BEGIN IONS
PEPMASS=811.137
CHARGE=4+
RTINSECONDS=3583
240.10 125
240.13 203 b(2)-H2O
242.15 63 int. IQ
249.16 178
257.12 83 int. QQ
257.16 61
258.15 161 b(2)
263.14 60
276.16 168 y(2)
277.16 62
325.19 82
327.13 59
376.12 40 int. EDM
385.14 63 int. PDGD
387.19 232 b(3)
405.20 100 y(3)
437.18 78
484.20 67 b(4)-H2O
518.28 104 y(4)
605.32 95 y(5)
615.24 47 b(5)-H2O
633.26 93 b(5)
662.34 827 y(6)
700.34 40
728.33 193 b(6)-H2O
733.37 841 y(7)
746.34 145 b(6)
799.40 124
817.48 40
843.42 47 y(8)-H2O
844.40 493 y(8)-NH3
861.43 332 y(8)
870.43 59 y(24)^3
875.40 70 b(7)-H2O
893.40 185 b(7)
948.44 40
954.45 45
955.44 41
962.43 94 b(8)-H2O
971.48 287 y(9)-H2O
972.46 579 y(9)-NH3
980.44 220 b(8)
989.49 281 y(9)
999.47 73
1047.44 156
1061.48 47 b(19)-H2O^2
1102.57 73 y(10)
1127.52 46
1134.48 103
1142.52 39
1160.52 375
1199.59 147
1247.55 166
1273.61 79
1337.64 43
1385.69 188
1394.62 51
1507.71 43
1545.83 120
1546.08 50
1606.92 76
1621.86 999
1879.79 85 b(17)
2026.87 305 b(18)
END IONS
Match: EKEDMIFSPDGDGNKDTFLIQQAGSLEEK
Confidence: firm, 99%
Other contenders: nothing close
Formula: C139H217N35O52S | Monoisotopic mass: 3240.5133 Da | Explained intensity: 64% | Precursor neutral mass: 3240.519 Da | Order not fixed by the main ion series: E1-K2, D4-M5, P9-T17, E28-K29

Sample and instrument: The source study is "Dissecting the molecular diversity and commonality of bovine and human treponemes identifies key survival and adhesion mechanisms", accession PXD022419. Sample conditions: organism: Treponema phagedenis; material: cell pellet. Digestion: trypsin. Spectra were acquired on Q Exactive.